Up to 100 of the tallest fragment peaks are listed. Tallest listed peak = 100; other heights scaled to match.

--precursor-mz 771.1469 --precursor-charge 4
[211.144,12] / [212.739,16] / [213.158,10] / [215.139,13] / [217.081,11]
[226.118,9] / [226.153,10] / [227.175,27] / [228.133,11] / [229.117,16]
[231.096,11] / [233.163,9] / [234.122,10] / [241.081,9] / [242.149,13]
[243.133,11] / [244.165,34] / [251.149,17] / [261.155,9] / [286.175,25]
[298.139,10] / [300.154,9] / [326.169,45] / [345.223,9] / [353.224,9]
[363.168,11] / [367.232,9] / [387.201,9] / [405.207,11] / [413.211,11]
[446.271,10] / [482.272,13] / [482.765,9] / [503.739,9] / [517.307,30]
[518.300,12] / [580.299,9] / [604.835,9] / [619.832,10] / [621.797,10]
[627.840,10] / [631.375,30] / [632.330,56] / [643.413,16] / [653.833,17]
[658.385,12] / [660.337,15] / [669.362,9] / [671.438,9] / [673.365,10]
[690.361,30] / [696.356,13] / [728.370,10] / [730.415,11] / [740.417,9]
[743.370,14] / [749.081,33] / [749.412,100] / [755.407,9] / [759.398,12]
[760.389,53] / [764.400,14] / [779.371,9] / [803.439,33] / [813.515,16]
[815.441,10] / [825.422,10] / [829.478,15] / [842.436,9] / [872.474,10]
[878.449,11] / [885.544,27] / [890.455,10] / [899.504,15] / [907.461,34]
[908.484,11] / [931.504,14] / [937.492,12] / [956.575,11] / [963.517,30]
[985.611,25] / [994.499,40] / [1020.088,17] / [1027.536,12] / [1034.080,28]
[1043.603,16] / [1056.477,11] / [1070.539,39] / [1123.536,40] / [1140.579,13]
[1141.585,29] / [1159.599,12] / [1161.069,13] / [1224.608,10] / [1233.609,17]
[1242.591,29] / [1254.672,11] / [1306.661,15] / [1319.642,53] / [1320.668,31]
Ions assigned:
345.223 → y(3) +GLR
446.271 → y(4) +T
517.307 → y(5) +A
632.330 → y(6) +N(deam)
760.389 → y(7) +Q
907.461 → y(8) +F
994.499 → y(9) +S
1123.536 → y(10) +E
1319.642 → y(12) +PV
660.337 → y(12)²⁺
251.149 → b(2) +IH
690.361 → b(5) +YLY
803.439 → b(6) +L
931.504 → b(7) +Q
1159.599 → b(9) +NN
580.299 → b(9)²⁺
1306.661 → b(10) +F
653.833 → b(10)²⁺
825.422 → b(13)²⁺ +ITE
743.370 → y(7)-NH3
1027.536 → b(8)-H2O
1141.585 → b(9)-H2O
326.169 → internal PVE
363.168 → internal SFQ
518.300 → internal LYLQ
Leading candidate: IHYLYLQNNFITELPVESFQN(deam)ATGLR [98%]
Mods: deamidation on N21; Molecular formula: C142H213N35O42; Monoisotopic mass: 3080.5607 Da; Bonds covered: 16 of 25; Taxon: Homo sapiens; Order not shown by the fragments: I1-H2, Y3-Y5, I11-E13, P15-V16, G24-R26

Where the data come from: Organism of origin: Homo sapiens. Sample conditions: material: lung tissue; clinical group: lung adenocarcinoma tumor; method: nanoLC-MS/MS, Q Exactive Plus, data-dependent, label-free. Proteins were cut into peptides with trypsin. The method of fragmentation was HCD.